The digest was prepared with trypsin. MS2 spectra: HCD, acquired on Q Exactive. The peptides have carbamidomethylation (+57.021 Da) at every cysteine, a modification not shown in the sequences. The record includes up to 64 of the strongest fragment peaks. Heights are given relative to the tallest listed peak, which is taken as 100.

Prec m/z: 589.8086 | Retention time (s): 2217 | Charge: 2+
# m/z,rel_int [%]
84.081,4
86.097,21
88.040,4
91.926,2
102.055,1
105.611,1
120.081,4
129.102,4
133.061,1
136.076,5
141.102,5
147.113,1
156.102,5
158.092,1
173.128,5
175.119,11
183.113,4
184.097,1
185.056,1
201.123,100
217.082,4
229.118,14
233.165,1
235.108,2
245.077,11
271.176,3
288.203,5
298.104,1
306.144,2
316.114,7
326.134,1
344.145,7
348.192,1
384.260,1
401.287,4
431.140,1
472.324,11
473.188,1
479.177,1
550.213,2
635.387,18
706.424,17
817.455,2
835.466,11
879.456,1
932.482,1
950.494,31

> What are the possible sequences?
DIDEAYAILR
Assignment confidence: secure, 99%

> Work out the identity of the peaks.
86.097: immonium L/I, 88.040: a1, 102.055: immonium E, 136.076: immonium Y, 158.092: y1-NH3, 175.119: y1, 201.123: a2, 217.082: int. DE-CO, 229.118: b2, 235.108: int. AY, 245.077: int. DE, 271.176: y2-NH3, 288.203: y2, 298.104: int. DEA-H2O, 306.144: int. AYA, 316.114: int. DEA, 326.134: b3-H2O, 344.145: b3, 348.192: int. YAI, 384.260: y3-NH3, 401.287: y3, 472.324: y4, 473.188: b4, 479.177: int. DEAY, 635.387: y5, 706.424: y6, 817.455: y7-H2O, 835.466: y7, 932.482: y8-H2O, 950.494: y8

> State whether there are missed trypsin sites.
No, none.

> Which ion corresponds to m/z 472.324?
Peak at m/z 472.324, assigned y4: the last 4 residues (AILR), charge 1+.

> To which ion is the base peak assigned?
mz=201.123; ion=a2; description=the first 2 residues (DI), charge 1+, minus CO